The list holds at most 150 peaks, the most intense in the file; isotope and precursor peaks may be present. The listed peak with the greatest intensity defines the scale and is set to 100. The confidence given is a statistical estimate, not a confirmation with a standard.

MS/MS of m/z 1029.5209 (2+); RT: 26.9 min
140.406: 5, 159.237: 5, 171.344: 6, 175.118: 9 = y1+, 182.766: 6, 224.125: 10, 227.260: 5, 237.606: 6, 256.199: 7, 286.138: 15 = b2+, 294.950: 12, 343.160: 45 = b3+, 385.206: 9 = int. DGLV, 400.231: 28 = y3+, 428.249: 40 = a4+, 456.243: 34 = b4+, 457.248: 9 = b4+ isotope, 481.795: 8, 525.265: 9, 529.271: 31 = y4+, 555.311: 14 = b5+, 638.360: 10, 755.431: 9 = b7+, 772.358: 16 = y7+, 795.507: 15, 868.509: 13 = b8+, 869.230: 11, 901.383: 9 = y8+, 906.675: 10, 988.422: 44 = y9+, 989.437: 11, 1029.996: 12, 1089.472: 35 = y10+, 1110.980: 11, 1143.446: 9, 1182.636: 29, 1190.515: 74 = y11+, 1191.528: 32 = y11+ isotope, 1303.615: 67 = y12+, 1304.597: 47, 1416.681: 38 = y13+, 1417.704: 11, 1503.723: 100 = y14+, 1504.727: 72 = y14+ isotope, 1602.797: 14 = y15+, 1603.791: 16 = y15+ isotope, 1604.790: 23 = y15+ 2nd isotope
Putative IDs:
1. (ac)-KDGLVSLLTTSEGADEPQR (prob. 95%)
2. K(ac)DGLVSLLTTSEGADEPQR (prob. 5%)
The peaks do not settle the modification site.
Chemical formula: C86H144N24O34; Precursor mass error: -0.2 ppm; Share of listed intensity explained: 76%; Organism: Homo sapiens; Residues whose order the peaks leave open: K1-D2, G13-D15, P17-Q18

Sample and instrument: organism=Homo sapiens. Conditions of this sample: run type: fraction series; strain: Jurkat; material: cell lysate; extract: ubiquitinated peptides (COFRADIC enrichment); method: Q Exactive. Digestion protease: trypsin. Peptides were fragmented with HCD.